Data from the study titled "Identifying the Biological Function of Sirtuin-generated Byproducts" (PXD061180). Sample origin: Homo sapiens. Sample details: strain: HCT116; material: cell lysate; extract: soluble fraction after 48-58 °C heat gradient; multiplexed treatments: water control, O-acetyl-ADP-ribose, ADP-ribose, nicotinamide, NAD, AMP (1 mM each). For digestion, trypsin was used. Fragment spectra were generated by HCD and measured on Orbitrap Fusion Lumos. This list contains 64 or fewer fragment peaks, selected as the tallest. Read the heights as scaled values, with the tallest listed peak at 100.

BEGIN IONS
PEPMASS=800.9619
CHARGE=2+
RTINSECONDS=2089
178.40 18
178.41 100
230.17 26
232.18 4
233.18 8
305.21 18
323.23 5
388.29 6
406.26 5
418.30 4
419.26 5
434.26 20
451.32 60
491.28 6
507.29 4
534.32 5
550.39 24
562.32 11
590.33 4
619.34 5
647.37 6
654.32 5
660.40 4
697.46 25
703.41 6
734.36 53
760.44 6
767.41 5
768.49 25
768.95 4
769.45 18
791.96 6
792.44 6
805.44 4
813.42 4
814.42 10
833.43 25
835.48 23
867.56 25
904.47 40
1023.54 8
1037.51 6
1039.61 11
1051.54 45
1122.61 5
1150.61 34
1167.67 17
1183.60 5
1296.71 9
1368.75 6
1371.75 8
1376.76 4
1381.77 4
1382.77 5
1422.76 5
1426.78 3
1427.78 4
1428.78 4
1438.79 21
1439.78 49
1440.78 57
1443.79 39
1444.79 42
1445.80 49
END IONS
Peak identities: y1 +K[TMTpro] at 451.32 | y2 +V at 550.39 | y3 +F at 697.46 | y4 +A at 768.49 | y5 +V at 867.56 | y7 +GD at 1039.61 | y9 +GA at 1167.67 | b1 +[TMTpro]-E at 434.26 | b2 +G at 491.28 | b3 +A at 562.32 | b4 +G at 619.34 | b5 +D at 734.36 | b6 +V at 833.43 | b7 +A at 904.47 | b8 +F at 1051.54 | b9 +V at 1150.61 | a1 at 406.26 | a3 at 534.32 | a6 at 805.44 | a8 at 1023.54 | a9 at 1122.61 | precursor-18^2 at 791.96 | precursor-17^2 at 792.44 | intact tag at 305.21
Ranked matches:
1. [TMTpro]-EGAGDVAFVK[TMTpro] (prob. 99%)
Chemical formula: C60[13C]14H119N13[15N]4O21
Intensity explained: 45%
Bond coverage: 9 of 9
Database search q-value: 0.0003
Precursor neutral mass: 1599.909 Da
Specificity: one end was not made by the enzyme